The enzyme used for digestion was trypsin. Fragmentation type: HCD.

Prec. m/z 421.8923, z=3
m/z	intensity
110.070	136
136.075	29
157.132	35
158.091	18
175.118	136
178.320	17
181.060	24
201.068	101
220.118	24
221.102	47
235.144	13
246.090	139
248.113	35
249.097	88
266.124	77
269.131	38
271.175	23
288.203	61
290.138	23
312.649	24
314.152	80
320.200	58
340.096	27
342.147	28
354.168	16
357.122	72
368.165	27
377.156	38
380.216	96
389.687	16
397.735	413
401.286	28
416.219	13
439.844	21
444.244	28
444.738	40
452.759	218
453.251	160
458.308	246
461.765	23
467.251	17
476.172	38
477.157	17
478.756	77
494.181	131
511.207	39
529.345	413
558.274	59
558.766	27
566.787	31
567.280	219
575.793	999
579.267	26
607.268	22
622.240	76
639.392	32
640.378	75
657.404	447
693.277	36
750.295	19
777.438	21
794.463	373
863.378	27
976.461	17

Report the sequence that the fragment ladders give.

From precursor m/z 421.8923 and charge 3+, the neutral mass comes to 1262.655 Da.

y-ion ladder, read starting at the C-terminus, from H2O plus a proton (19.018):
y1 175.118: +156.100 = R
y2 288.203: +113.085 = L/I
y3 401.286: +113.083 = L/I
y4 458.308: +57.022 = G
y5 529.345: +71.037 = A
y6 657.404: +128.059 = Q
y7 794.463: +137.059 = H
Step from the final y ion to the whole peptide (MH+): 469.20 = a gap, left open

b ions read from the N-terminal end; the starting point is a proton (1.007):
b2 342.147: +341.140 = a gap that may be C(+125.05) + L/I (this step gives no order)
b4 607.268: +265.121 = a gap that may be H + Q (this step gives no order)
b? 863.378: +256.110 = a mass that would fit Q + Q
b? 976.461: +113.083 = L/I
(MH+ - H2O) less the final b ion: 269.19 = a gap that may be L/I + R (this step gives no order)

b 342.147 plus y 794.463 differs from the neutral mass plus two protons by 128.06 = Q

Result: {341.140}QHQAGLLR, incomplete where a mass is shown. Each L may be isoleucine.

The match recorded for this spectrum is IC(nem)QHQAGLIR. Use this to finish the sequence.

The gap of 341.140 is IC(nem), calculated 341.141.
Peptide mass: 1262.655 Da (calculated).

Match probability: 99%
Identified fragments: 110.070 imm. H; 158.091 y1-17; 175.118 y1; 266.124 int QH; 271.175 y2-17; 288.203 y2; 314.152 a2; 342.147 b2; 357.122 int C(nem)Q; 368.165 b5^2+; 397.735 y7^2+; 401.286 y3; 416.219 p-17^3+; 453.251 y8-17^2+; 458.308 y4; 461.765 y8^2+; 494.181 int C(nem)QH; 529.345 y5; 567.280 y9-17^2+; 575.793 y9^2+; 579.267 a4; 607.268 b4; 622.240 int C(nem)QHQ; 640.378 y6-17; 657.404 y6; 777.438 y7-17; 794.463 y7; 863.378 b7; 976.461 b8